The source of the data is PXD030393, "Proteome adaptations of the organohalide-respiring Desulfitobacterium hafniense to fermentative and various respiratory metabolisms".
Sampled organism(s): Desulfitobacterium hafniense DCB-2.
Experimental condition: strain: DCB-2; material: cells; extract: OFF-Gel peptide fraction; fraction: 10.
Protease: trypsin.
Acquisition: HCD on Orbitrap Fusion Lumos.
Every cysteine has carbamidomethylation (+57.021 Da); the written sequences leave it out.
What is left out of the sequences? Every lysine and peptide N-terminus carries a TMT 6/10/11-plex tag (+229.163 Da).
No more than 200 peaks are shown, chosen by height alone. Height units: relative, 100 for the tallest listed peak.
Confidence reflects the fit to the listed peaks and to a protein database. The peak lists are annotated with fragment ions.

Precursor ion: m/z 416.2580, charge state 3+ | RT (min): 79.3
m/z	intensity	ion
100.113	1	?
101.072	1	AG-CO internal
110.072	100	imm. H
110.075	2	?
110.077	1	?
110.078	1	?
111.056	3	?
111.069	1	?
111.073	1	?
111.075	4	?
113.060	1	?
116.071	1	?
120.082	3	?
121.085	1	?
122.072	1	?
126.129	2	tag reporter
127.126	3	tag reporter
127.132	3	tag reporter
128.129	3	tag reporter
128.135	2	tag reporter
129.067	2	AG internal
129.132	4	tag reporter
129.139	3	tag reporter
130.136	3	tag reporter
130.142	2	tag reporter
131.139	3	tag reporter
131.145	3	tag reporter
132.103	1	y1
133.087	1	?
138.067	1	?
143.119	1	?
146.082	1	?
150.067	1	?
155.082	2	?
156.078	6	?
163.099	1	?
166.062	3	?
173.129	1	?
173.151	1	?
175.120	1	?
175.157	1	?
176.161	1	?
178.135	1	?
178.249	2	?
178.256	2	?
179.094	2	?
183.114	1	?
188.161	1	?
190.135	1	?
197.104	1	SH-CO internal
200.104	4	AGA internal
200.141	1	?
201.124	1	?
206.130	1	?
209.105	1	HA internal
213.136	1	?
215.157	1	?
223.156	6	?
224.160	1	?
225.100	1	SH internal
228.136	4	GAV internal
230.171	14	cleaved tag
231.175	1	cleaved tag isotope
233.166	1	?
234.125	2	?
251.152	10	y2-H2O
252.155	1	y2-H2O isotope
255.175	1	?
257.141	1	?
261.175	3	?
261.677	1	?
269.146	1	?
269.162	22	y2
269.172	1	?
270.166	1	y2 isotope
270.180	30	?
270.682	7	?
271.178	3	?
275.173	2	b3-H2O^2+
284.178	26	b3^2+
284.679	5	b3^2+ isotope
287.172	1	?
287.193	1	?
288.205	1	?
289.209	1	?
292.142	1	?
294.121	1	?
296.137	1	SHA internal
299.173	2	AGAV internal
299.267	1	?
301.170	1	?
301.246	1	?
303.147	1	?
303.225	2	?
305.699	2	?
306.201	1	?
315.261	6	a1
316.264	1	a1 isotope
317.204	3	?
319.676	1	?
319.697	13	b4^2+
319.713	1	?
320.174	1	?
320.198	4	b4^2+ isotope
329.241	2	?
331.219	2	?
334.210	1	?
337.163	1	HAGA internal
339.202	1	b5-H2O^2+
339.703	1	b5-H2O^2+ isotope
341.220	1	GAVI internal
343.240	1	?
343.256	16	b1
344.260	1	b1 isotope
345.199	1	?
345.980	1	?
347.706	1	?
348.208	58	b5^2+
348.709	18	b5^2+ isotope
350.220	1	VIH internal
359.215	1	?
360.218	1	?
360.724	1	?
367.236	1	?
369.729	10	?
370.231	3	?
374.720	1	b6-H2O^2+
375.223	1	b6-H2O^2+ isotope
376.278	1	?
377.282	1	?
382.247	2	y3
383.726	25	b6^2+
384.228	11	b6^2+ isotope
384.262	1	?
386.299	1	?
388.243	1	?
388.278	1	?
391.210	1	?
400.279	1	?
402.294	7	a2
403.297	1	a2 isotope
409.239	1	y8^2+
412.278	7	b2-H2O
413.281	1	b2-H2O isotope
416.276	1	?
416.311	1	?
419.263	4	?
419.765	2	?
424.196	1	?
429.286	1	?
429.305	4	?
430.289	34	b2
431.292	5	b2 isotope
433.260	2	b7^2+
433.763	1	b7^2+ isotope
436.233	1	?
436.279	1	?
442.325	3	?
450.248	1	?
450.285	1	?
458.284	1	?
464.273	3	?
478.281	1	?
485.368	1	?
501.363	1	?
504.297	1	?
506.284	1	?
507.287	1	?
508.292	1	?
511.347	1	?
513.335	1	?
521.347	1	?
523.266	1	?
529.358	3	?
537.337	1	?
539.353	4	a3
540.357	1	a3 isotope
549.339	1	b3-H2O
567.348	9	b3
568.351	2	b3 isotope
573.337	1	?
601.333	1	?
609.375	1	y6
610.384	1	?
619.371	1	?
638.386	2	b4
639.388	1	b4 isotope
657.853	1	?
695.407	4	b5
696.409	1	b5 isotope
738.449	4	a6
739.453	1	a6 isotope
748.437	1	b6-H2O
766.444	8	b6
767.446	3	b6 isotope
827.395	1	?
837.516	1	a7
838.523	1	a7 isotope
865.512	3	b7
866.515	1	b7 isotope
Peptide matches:
* LSHAGAVIHL 99%
Elemental formula: C54[13C]4H96N15[15N]O14; Calculated mass: 1245.7396 Da; Share of listed intensity explained: 73%; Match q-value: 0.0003; From protein: Aspartate--tRNA(Asp/Asn) ligase (aspS, B8FQR6); Taxon: Desulfitobacterium hafniense; Order taken from the database: none